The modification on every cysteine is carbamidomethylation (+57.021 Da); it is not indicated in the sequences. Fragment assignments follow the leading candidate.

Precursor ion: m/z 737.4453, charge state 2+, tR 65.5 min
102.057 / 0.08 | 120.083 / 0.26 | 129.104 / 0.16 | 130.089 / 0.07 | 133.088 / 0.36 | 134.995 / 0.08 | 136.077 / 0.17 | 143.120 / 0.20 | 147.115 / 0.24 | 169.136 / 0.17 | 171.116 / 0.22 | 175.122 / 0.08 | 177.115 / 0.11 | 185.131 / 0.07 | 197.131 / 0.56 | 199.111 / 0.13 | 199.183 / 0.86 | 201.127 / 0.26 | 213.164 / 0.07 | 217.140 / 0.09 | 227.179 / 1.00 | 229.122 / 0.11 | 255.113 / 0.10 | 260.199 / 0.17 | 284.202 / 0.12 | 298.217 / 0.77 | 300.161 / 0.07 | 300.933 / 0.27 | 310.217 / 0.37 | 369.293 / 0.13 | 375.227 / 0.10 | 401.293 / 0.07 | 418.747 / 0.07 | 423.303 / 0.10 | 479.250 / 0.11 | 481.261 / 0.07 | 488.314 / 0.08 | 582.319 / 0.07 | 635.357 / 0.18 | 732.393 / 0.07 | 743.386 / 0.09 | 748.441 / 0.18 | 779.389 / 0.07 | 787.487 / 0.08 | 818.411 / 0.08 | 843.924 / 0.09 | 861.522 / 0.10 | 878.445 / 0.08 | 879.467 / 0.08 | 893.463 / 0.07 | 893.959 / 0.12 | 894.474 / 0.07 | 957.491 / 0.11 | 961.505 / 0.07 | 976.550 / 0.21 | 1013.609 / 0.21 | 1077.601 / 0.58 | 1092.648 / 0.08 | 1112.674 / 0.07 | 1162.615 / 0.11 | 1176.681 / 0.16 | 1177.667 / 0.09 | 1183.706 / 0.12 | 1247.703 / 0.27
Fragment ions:
147.115,y1+ +K
260.199,y2+ +I
375.227,y3+ +D
488.314,y4+ +L
635.357,y5+ +M[+15.9949]
748.441,y6+ +I
861.522,y7+ +L
976.550,y8+ +D
1077.601,y9+ +T
1176.681,y10+ +V
1247.703,y11+ +A
227.179,b2+ +LL
298.217,b3+ +A
129.104,y1-H2O+
130.089,y1-NH3+
1112.674,y10-CH4SO+
1183.706,y11-CH4SO+
199.183,a2+
143.120,int. AV-CO
171.116,int. AV
185.131,int. LA
201.127,int. VT
229.122,int. DL
284.202,int. LAV
Shortlist:
1. LLAVTDLIM[+15.9949]LDIK	confident, 99%
Mods: oxidation on M9
Chemical formula: C67H120N14O20S
Calculated monoisotopic mass: 1472.8524 Da
Backbone bonds with an ion: 11 of 12
Protein match: Pyruvate formate-lyase-activating enzyme (pflA, A0A1D2L398)
Neutral mass: 1472.876 Da

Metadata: The sample: material: bacterial cells; medium: meat simulation medium; time: exponential growth phase. Digestion protease: trypsin. Spectra were recorded on Q Exactive HF-X using HCD fragmentation.